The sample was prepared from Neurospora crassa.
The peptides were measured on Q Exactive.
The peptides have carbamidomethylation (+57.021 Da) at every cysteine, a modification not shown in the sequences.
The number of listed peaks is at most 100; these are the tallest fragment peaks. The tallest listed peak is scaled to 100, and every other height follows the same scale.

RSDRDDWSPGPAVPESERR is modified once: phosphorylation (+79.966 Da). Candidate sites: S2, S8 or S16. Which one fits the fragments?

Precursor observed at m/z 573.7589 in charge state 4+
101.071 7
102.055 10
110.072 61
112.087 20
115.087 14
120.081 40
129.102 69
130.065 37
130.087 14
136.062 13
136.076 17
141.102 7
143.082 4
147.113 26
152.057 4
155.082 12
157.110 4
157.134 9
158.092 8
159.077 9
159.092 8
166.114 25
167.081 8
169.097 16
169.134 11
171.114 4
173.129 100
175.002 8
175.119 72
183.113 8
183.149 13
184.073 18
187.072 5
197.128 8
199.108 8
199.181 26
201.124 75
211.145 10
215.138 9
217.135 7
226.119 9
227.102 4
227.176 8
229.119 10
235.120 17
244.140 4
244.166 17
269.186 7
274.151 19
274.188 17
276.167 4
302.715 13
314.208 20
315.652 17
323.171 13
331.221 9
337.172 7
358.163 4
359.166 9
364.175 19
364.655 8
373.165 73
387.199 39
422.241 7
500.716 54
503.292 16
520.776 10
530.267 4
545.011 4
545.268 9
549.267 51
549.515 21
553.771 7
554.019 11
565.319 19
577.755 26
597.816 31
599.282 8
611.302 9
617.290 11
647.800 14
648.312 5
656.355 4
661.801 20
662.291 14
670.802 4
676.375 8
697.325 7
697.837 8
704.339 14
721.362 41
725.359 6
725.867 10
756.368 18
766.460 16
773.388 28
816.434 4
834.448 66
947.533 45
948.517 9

Checked against b5(2+) at 315.652, b3 at 359.166 and b6(2+) at 373.165: S8 fits, no fit for S2. The modification must be on S8, not on S16, to fit y6(2+) at 387.199, y11(2+) at 597.816 and y6 at 773.388. The site turns out to be S8: RSDRDDWS[Phospho]PGPAVPESERR.

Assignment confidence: 0.99
Fragment matches:
102.055 Imm-E
112.087 Imm-R-17
157.110 y1-18
158.092 y1-17
159.092 Imm-W
166.114 y2(2+)
175.119 y1
226.119 y5(3+)
244.140 b2
274.151 y4(2+)
315.652 b5(2+)
323.171 internal PGPA
331.221 y2
359.166 b3
364.655 b6-17(2+)
373.165 b6(2+)
387.199 y6(2+)
422.241 internal PGPAV
500.716 b8-98(2+)
520.776 y9(2+)
530.267 y4-17
577.755 b10-98(2+)
597.816 y11(2+)
599.282 internal PESER
661.801 b12-98(2+)
662.291 b12-98(2+) isotope
725.359 y13-98(2+)
725.867 y13-98(2+) isotope
756.368 y6-17
773.388 y6